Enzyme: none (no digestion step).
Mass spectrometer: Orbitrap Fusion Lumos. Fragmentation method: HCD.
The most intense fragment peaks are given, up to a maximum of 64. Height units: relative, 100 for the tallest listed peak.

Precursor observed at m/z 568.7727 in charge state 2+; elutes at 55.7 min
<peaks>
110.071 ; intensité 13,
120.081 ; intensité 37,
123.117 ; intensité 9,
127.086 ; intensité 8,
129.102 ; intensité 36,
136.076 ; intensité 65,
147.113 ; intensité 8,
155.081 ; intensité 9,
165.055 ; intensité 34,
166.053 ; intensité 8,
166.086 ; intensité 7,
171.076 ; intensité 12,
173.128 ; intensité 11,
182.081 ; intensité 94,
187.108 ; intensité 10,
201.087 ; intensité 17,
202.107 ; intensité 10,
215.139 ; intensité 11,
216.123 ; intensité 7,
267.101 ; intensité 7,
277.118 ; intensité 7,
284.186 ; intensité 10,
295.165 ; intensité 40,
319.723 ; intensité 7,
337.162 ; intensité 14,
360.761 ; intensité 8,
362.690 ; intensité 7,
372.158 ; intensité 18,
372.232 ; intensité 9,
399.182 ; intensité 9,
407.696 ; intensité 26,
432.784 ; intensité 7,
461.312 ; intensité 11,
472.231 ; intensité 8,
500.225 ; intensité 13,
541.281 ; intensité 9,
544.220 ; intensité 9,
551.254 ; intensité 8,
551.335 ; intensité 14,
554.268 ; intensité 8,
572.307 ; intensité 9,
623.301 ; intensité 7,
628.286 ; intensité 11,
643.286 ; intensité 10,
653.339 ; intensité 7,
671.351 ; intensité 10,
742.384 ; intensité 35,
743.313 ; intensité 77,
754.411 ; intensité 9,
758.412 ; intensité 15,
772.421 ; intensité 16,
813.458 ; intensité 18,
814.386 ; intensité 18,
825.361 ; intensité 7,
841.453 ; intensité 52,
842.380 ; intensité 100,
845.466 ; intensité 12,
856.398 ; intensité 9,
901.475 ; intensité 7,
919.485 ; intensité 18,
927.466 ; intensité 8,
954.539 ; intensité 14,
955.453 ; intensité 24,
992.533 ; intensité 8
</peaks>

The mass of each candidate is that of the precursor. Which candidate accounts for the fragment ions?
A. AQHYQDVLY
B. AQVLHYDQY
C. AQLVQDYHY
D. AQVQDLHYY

A: AQHYQDVLY. Number of matched b and y ions: 8 for A, 2 for B, 2 for C and 2 for D.

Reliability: confident
Fragment matches: 110.071 immonium H, 136.076 immonium Y, 182.081 y1, 295.165 y2, 337.162 b3, 372.158 b6++, 472.231 a4, 500.225 b4, 628.286 b5, 743.313 b6, 814.386 a7, 842.380 b7